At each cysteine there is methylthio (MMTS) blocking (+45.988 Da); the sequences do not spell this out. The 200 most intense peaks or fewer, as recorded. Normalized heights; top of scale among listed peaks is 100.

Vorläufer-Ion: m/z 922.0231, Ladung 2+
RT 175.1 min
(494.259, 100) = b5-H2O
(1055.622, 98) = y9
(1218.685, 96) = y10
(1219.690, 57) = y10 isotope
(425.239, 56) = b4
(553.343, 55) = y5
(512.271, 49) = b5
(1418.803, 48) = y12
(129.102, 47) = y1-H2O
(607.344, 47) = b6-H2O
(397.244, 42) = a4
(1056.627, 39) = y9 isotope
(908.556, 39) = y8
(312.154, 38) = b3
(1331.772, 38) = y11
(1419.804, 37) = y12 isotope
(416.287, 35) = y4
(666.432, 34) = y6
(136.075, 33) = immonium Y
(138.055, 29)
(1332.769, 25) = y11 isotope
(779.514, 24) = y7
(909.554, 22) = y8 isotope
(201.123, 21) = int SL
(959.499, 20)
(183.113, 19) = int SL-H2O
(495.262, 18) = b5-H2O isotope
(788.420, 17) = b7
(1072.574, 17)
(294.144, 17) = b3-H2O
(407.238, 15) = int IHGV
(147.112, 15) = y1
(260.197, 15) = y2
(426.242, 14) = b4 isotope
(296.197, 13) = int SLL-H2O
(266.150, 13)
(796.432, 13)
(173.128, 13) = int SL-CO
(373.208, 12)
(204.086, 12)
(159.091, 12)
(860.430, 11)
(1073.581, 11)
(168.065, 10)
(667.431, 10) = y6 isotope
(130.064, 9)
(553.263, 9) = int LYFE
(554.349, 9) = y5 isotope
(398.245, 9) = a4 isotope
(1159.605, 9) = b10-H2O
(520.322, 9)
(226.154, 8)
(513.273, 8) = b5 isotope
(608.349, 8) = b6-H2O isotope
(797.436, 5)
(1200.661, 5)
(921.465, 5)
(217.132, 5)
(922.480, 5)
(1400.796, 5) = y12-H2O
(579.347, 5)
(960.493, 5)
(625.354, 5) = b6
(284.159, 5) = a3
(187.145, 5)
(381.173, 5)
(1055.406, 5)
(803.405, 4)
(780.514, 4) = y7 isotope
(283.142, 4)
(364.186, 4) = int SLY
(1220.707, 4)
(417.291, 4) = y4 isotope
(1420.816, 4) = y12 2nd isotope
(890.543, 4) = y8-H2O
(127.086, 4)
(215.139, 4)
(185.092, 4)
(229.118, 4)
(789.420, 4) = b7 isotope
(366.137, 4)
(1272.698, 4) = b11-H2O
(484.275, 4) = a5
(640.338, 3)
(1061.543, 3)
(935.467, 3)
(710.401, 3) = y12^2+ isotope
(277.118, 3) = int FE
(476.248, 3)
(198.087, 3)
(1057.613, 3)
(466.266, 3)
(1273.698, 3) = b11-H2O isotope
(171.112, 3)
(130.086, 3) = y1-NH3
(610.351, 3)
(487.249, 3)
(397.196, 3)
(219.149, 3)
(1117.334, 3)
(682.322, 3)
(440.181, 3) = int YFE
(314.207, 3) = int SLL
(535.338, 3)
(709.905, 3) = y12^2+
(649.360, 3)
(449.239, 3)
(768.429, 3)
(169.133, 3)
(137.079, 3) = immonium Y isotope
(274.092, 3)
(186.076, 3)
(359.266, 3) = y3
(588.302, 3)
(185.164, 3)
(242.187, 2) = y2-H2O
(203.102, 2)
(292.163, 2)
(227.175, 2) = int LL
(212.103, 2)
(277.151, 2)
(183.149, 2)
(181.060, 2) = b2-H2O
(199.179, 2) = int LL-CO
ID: (-17.03)-QSLLSLYFEIIHGVLK
ID confidence: 0.99
Modified residues: cyclisation to pyroglutamate on the N-terminus
From protein: Fatty acid synthase subunit alpha (FAS2, P19097)
Residues: 411-426
Precursor neutral mass: 1842.032 Da
Residues whose order the peaks leave open: Q1-L3

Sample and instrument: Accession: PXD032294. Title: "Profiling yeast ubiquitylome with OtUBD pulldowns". Sample species: Saccharomyces cerevisiae. Experimental condition: material: whole cell lysate, affinity pulldown eluate; medium: YPD; time: mid-exponential phase. enzyme=trypsin. Tandem mass spectra were obtained on Q Exactive.